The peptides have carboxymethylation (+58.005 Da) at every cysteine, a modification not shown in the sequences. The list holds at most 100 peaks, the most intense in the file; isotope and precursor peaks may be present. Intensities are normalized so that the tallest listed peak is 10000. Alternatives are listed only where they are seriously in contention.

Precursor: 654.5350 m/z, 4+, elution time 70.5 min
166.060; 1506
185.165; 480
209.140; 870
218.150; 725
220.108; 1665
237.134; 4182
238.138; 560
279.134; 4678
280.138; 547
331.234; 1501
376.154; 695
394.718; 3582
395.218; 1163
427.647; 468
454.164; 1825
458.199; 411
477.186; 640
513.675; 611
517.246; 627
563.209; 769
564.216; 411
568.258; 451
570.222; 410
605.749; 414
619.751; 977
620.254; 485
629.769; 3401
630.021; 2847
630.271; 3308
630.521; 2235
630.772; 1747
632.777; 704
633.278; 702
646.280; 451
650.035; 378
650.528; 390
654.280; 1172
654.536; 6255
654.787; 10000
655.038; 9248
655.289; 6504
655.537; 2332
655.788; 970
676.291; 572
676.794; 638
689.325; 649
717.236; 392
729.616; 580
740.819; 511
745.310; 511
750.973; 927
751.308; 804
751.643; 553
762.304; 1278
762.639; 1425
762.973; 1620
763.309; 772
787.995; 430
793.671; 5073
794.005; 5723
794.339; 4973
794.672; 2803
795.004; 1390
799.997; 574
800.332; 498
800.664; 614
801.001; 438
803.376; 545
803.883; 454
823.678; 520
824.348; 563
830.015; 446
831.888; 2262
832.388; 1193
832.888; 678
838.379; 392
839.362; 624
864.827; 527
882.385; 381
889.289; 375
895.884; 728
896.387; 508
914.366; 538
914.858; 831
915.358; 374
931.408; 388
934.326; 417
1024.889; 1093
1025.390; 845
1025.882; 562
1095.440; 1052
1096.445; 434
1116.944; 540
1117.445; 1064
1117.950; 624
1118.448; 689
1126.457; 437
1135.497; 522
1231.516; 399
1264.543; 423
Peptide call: VHKECCHGDLLECADDRADLAK
Match confidence: 99%
Calculated monoisotopic mass: 2614.1098 Da
Precursor error: +0.4 ppm
Cleavages seen: 13 of 21
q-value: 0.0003
Neutral mass: 2614.111 Da
Order not fixed by the main ion series: E4-H7, C13-D15, D16-D19
Identified fragments:
y2: 218.150
y3: 331.234
y7^2: 394.718
y10: 1135.497
y10^2: 568.258
y11: 1264.543
y11^2: 632.777
y12^2: 689.325
y14^2: 803.376
y15^2: 831.888
y19^3: 750.973
y20^3: 793.671
y21^3: 839.362
y21^4: 629.769
b2: 237.134
b7^2: 477.186
b9^2: 563.209
b10^2: 619.751
b11^2: 676.291
b12^2: 740.819
b15^2: 914.366
b19^3: 762.304
b20^3: 799.997
b21^3: 823.678
y19-18^2: 1116.944
y19-17^2: 1117.445
a2: 209.140
parent-18^4: 650.035
parent^4: 654.536
int. ADDR: 458.199
b2 isotope: 238.138
y7^2 isotope: 395.218
b10^2 isotope: 620.254
y21^4 isotope: 630.021
y21^4 2nd isotope: 630.271
y21^4 3rd isotope: 630.521
y11^2 isotope: 633.278
parent^4 isotope: 654.787
parent^4 2nd isotope: 655.038
parent^4 3rd isotope: 655.289
b11^2 isotope: 676.794
y19^3 isotope: 751.308
y19^3 2nd isotope: 751.643
b19^3 isotope: 762.639
b19^3 2nd isotope: 762.973
b19^3 3rd isotope: 763.309
y20^3 isotope: 794.005
y20^3 2nd isotope: 794.339
y20^3 3rd isotope: 794.672
b20^3 isotope: 800.332
b20^3 2nd isotope: 800.664
b20^3 3rd isotope: 801.001
y14^2 isotope: 803.883
y15^2 isotope: 832.388
y15^2 2nd isotope: 832.888
y19-17^2 isotope: 1117.950
y19-17^2 2nd isotope: 1118.448

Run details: The sample was obtained from Mus musculus. The study characterises large non-lytic cellular fragments, termed motile vesicles (MoVes), released by migrating cancer cells, and asks whether they carry genomic DNA and distinct proteins. Vesicle proteins isolated from the conditioned medium of mouse 4T1 breast cancer cells were profiled by LC-MS/MS. Only one run is deposited here, so no comparisons are supported. Enzyme: trypsin. These spectra were measured on Orbitrap Fusion.